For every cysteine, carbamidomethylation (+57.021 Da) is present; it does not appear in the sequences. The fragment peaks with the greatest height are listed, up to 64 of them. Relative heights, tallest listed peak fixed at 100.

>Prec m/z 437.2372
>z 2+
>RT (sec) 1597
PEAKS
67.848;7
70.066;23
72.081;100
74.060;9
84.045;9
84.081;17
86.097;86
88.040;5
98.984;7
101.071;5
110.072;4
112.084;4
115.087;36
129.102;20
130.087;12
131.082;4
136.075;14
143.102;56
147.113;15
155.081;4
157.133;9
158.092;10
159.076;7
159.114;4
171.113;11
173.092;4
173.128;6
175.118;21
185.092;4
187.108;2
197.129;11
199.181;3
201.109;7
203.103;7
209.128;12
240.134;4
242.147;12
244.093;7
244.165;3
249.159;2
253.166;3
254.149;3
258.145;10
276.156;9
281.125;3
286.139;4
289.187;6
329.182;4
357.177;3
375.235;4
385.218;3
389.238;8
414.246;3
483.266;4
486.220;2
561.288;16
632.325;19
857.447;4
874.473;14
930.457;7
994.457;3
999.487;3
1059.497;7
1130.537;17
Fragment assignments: {"y1": 147.113, "y2": 276.156, "y3": 389.238, "y5": 561.288, "y6": 632.325, "b3": 242.147, "y1-H2O": 129.102, "y1-NH3": 130.087, "y2-H2O": 258.145, "a2": 115.087, "internal AV": 171.113, "internal AGD": 244.093, "internal GDL": 286.139, "internal AGDL": 357.177, "immonium V": 72.081, "immonium E-H2O": 84.045, "immonium K-NH3": 84.081, "immonium L/I": 86.097, "immonium D": 88.040}
Candidates, best first:
1. AAVAGDLEK | 0.99
PTMs: none
Formula: C37H64N10O14
Theoretical neutral mass: 872.4603 Da
Mass error: -0.6 ppm
Cleavages seen: 5 of 8
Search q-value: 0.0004
Observed mass: 872.460 Da
Order not shown by the fragments: A1-V3, G5-D6

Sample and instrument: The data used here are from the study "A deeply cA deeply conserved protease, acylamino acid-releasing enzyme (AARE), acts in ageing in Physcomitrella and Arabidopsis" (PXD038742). The study examines the role of acylamino acid-releasing enzymes (AARE), proteases acting on oxidized proteins, in plant ageing in the moss Physcomitrella and in Arabidopsis. Proteomics here covers immunoprecipitations of Citrine-tagged PpAARE isoforms from Physcomitrella protonema to identify the tagged protein and its interaction partners, including other AARE isoforms. Experimental condition: organism: Physcomitrella patens. Protein cleavage by trypsin. The spectra were recorded on Q Exactive.